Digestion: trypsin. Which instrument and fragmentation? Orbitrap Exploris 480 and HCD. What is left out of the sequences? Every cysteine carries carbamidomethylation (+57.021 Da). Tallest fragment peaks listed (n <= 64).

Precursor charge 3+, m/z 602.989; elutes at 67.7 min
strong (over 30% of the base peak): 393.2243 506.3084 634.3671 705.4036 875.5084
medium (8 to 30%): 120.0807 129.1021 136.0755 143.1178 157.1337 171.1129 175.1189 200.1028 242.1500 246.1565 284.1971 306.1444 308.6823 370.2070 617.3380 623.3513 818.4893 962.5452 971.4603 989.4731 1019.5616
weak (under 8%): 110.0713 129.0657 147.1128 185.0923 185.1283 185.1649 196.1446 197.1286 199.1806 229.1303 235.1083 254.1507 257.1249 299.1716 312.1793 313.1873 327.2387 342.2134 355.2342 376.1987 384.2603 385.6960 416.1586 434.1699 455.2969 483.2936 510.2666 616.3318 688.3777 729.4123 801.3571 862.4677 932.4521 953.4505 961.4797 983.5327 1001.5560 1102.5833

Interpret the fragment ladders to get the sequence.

With m/z 602.989 and charge 3+, the precursor has a neutral mass of 1805.945 Da.

The y series is read from the C-terminus and starts from water plus a proton (19.018):
y1 175.1189: +156.1011 = R
y2 246.1565: +71.0376 = A
y3 393.2243: +147.0678 = F
y4 506.3084: +113.0841 = L/I
y5 634.3671: +128.0587 = Q
y6 705.4036: +71.0365 = A
y7 818.4893: +113.0857 = L/I
y8 875.5084: +57.0191 = G
y9 962.5452: +87.0368 = S
y10 1019.5616: +57.0164 = G
How far from the last y ion to MH+? 787.39 = an unread stretch

b ladder from the N-terminus, baseline proton = 1.007:
b2 171.1129: +170.1056 = a gap consistent with A + V, or G + L/I
b3 284.1971: +113.0842 = L/I
b4 355.2342: +71.0371 = A
b? 483.2936: +128.0594 = a gap consistent with Q, or A + G
b? 932.4521: +449.1585 = an unread stretch
b? 989.4731: +57.0210 = G

The complement of y 1019.5616 lies 305.10 from b 483.2936: an unread stretch

Together the steps give <gap 170.1056>LA<gap 128.0594><gap 305.10>GSGLAQLFAR, with each open stretch written as its mass. Read L as L or I.

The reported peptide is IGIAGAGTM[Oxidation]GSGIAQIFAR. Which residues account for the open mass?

The gap of 170.1056 is IG, calculated 170.106.
The gap of 128.0594 is GA, calculated 128.059.
The gap of 305.10 is GTM[Oxidation], calculated 305.105.
Calculated mass 1805.946 Da; observed 1805.945 Da.

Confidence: confident
Annotated peaks: 120.0807 imm F; 129.0657 internal AG; 143.1178 a2; 157.1337 internal IA-CO; 171.1129 b2; 175.1189 y1; 185.1283 internal IA; 200.1028 internal AQ; 229.1303 y2-NH3; 242.1500 internal QI; 246.1565 y2; 257.1249 internal AGAG; 284.1971 b3; 299.1716 internal GIAG; 313.1873 internal IAQ; 327.2387 a4; 355.2342 b4; 370.2070 internal GIAQ; 376.1987 y3-NH3; 393.2243 y3; 455.2969 a6; 483.2936 b6; 506.3084 y4; 617.3380 y5-NH3; 623.3513 b8-H2O; 634.3671 y5; 688.3777 y6-NH3; 705.4036 y6; 818.4893 y7; 875.5084 y8; 932.4521 b11; 961.4797 a12; 962.5452 y9; 971.4603 b12-H2O; 989.4731 b12; 1001.5560 y10-H2O; 1019.5616 y10